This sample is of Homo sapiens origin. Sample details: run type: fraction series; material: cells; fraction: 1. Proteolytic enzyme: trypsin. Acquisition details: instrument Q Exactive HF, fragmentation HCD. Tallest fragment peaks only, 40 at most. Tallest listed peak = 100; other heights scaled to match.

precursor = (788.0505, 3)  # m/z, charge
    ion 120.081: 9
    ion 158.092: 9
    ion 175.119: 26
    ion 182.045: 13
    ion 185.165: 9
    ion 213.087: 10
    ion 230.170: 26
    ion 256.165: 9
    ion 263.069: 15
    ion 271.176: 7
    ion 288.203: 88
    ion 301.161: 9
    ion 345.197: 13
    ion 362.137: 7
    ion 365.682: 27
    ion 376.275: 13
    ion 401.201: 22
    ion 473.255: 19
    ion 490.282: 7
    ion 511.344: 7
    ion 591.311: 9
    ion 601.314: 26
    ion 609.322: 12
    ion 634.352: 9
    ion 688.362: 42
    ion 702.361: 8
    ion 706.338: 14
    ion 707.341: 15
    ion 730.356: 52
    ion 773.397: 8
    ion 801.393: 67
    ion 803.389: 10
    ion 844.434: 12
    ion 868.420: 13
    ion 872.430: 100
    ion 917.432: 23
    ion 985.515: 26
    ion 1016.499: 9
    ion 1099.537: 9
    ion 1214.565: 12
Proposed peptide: [TMT6plex]-DQQEAALVDM[Oxidation]VNDGVEDLR
Confidence in the match: 99%
Not ruled out: none in contention
PTMs: a TMT 6/10/11-plex tag on the N-terminus and oxidation on M10 | Formula: C94[13C]4H161N26[15N]O38S | Theoretical neutral mass: 2361.1321 Da | Intensity explained: 76% | Bond coverage: 13 of 18 | Species: Homo sapiens
Annotated peaks:
- 872.430: b6
- 288.203: y2
- 801.393: b5
- 730.356: b4
- 688.362: y6
- 230.170: intact tag
- 175.119: y1
- 985.515: b7
- 601.314: b3
- 917.432: y8
- 473.255: b2
- 263.069: internal-DM[Oxidation]
- 345.197: b1
- 1214.565: y11-CH4SO
- 844.434: a6
- 803.389: y7
- 1099.537: y10-CH4SO
- 1016.499: y9
- 256.165: internal-AAL
- 158.092: y1-NH3
- 702.361: a4
- 773.397: a5
- 271.176: y2-NH3
- 362.137: internal-VDM[Oxidation]